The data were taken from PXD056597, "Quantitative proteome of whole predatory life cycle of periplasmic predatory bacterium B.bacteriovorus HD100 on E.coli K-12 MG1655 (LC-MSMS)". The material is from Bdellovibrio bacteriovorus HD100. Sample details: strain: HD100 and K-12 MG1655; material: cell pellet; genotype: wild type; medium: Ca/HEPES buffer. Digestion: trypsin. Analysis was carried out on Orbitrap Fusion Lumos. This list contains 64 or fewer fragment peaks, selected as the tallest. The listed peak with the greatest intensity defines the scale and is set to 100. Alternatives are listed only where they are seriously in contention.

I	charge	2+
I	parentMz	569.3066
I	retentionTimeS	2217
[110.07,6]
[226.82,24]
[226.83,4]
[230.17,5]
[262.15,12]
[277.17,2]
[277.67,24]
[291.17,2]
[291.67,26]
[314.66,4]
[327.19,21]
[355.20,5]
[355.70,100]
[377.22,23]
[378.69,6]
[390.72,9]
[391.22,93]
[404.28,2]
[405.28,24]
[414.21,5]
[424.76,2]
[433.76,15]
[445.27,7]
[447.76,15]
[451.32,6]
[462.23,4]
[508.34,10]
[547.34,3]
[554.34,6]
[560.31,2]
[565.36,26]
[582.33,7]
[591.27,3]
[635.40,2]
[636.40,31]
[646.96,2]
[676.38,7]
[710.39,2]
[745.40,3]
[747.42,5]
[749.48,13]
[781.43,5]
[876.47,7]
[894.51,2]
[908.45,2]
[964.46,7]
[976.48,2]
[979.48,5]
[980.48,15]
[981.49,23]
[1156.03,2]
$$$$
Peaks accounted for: 262.15 (y2), 462.23 (y4), 591.27 (y5), 547.34 (b2), 676.38 (b3), 747.42 (b4), 876.47 (b5)
Suggested sequence: (tmtpro)-LEEAESR, 90%
Modified residues: a TMTpro tag on the N-terminus
Monoisotopic mass: 1136.5998 Da
Precursor error: -1.0 ppm
Cleavages seen: 4 of 6
Protein: DNA repair protein RecN (recN, Q6MII4)
Species: Bdellovibrio bacteriovorus
Measured neutral mass: 1136.599 Da
Residues whose order the peaks leave open: L1-E2, S6-R7